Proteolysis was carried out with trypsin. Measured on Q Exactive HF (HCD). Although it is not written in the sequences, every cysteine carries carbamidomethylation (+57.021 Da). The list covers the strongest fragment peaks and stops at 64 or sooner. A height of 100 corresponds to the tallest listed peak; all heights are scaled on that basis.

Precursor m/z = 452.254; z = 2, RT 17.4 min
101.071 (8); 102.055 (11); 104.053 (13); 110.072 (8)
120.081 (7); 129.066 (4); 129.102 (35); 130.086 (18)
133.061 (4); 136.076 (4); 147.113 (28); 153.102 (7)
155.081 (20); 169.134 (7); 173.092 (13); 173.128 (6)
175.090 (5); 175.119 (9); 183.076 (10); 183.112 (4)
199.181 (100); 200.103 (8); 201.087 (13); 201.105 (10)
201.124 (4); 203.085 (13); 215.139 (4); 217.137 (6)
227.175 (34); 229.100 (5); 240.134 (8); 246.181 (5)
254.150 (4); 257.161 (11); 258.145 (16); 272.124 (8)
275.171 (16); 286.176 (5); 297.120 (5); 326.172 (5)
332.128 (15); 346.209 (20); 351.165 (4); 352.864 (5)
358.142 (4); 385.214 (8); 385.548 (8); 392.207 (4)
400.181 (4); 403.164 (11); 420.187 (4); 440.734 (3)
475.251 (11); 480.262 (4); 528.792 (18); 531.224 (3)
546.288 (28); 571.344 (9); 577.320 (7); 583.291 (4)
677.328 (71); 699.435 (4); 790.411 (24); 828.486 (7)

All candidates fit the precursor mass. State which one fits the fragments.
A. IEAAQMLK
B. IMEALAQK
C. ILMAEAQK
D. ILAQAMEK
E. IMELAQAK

C
A count of matched b and y ions gives 3 for A, 4 for B, 8 for C, 4 for D and 3 for E.

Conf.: confident, 99%
Fragment ions:
101.071 immonium Q
102.055 immonium E
104.053 immonium M
129.102 y(1)-H2O
130.086 y(1)-NH3
147.113 y(1)
173.092 int. AE-CO
175.090 int. MA-CO
183.076 int. AE-H2O
199.181 a(2)
200.103 int. AQ
201.087 int. AE
203.085 int. MA
227.175 b(2)
257.161 y(2)-H2O
258.145 y(2)-NH3
272.124 int. AEA
275.171 y(2)
332.128 int. MAE
346.209 y(3)
400.181 int. AEAQ
403.164 int. MAEA
475.251 y(4)
546.288 y(5)
677.328 y(6)
790.411 y(7)